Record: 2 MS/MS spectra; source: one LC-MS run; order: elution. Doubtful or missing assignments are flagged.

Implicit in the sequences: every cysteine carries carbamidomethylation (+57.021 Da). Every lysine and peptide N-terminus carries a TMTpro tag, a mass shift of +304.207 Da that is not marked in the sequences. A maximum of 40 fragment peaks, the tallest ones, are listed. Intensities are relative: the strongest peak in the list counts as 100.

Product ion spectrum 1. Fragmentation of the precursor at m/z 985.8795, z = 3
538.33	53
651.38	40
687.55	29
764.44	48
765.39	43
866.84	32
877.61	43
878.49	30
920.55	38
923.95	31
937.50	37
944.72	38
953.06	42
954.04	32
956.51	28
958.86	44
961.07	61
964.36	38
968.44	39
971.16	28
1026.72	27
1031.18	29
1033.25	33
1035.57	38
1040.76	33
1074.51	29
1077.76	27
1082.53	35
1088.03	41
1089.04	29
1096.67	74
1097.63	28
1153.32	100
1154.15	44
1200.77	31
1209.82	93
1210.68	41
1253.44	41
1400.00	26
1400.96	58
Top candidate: QGFQLTHSLGGGTGSGMGTLLISK
ID confidence: 0.45
Close rivals: QGFQLTHSLGGGTGSGMGTLLLSK, 0.45
Mass alone cannot separate the I and L versions.
What each peak is, assuming the first: y2 at 538.33 | y3 at 651.38 | y4 at 764.44 | y5 at 877.61 | y7 at 1035.57 | y17^2+ at 920.55 | b10^2+ at 687.55 | b15^2+ at 866.84 | b17^2+ at 961.07 | b20^2+ at 1096.67 | b21^2+ at 1153.32 | b22^2+ at 1209.82 | b23^2+ at 1253.44 | b19-18^2+ or y19-17^2+ at 1031.18

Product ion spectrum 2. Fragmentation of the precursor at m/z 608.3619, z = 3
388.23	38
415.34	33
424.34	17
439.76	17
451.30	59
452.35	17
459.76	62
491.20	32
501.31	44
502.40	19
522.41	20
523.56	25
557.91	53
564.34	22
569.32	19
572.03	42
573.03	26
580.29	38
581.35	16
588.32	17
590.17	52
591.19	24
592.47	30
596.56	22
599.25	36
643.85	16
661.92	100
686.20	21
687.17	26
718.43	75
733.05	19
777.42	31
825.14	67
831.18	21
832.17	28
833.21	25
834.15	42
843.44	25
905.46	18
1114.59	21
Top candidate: AASISLAQYLINVR
ID confidence: 0.90
Close rivals: n/a
Modified residues: only the fixed ones
Precursor mass error: +0.1 ppm
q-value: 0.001
What each peak is: y3 at 388.23 | y4 at 501.31 | y6 at 777.42 | y7 at 905.46 | b7^2+ at 459.76 | b10^2+ at 661.92 | b11^2+ at 718.43 | b13^2+ at 825.14 | b9-18^2+ or y5-18 at 596.56 | y4 13C at 502.40

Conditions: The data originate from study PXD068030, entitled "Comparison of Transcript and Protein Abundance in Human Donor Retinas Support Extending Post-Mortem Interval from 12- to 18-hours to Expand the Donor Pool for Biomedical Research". Derived from Homo sapiens. Sample conditions: material: retina (macular punch inferior to fovea); mixed in multiplex: post-mortem interval 12 h and 18 h, 7 donors; fraction: high pH fraction 35% acetonitrile. The digesting enzyme was trypsin. Mass spectrometer Orbitrap Eclipse, fragmentation CID. Fragment tolerance: 0.5 m/z.